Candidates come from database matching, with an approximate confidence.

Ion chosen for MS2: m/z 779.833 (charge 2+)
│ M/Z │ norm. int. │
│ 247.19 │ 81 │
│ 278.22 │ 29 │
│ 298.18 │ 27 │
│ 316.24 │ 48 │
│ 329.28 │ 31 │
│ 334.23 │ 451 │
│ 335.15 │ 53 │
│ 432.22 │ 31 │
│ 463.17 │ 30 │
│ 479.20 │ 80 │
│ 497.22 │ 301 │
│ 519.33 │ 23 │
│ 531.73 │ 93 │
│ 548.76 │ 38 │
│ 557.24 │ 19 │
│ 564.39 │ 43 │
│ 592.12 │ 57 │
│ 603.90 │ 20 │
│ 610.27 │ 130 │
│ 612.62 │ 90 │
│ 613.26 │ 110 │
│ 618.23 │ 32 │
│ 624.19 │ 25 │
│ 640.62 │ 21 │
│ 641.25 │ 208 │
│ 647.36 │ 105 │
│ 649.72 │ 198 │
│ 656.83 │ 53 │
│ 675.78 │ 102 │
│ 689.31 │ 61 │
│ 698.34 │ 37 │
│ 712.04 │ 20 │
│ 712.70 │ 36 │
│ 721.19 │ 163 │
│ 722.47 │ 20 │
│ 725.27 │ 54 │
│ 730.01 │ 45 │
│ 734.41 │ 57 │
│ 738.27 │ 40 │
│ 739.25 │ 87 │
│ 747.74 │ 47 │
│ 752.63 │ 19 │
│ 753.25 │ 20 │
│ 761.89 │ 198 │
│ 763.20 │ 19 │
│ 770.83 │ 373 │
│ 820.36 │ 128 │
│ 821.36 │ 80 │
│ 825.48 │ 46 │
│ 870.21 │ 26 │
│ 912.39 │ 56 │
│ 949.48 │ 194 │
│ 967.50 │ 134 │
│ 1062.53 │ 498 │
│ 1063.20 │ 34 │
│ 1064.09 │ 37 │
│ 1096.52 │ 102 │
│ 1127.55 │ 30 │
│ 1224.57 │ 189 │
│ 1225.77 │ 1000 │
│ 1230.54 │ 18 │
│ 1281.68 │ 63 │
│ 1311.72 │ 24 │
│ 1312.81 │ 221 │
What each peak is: y2 +C[Carbamidomethyl]V at 278.22 | y3 +G at 335.15 | y4 +Q at 463.17 | y6 +M[Oxidation]E at 739.25 | y7 +M at 870.21 | b1 +[TMT6plex]-V at 329.28 | b3 +C[Carbamidomethyl]Q[Deamidated] at 618.23 | b4 +A at 689.31 | b5 +M at 820.36 | b6 +M[Oxidation] at 967.50 | b7 +E at 1096.52 | b8 +Q at 1224.57 | b9 +G at 1281.68 | b6-H2O at 949.48 | prec-H2O 2+ at 770.83 | b5 13C at 821.36
Best hit: [TMT6plex]-VC[Carbamidomethyl]Q[Deamidated]AMM[Oxidation]EQGC[Carbamidomethyl]V
Conf.: 98%
Modifications: a TMT 6/10/11-plex tag on the N-terminus, carbamidomethylation on C2, deamidation on Q3, oxidation on M6 and carbamidomethylation on C10
Molecular formula: C58[13C]4H104N15[15N]O22S4
Calculated monoisotopic mass: 1557.6498 Da
Explained intensity: 24%
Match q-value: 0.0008
Protein's organism: Paratrimastix pyriformis
Order taken from the database: C2-Q3, C10-V11

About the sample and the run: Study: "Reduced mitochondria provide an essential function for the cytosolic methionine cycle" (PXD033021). Organism: Paratrimastix pyriformis. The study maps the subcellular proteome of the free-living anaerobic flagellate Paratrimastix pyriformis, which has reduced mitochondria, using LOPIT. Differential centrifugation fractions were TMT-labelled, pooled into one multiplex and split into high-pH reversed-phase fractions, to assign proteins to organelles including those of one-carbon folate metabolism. Experimental condition: material: cells; tmt channels: differential centrifugation subcellular fractions (LOPIT). Enzymatic digestion was performed using trypsin. The mass spectrometer used was Orbitrap Fusion, with CID as the fragmentation method. Fragments were measured at unit resolution, so match them within 0.5 m/z.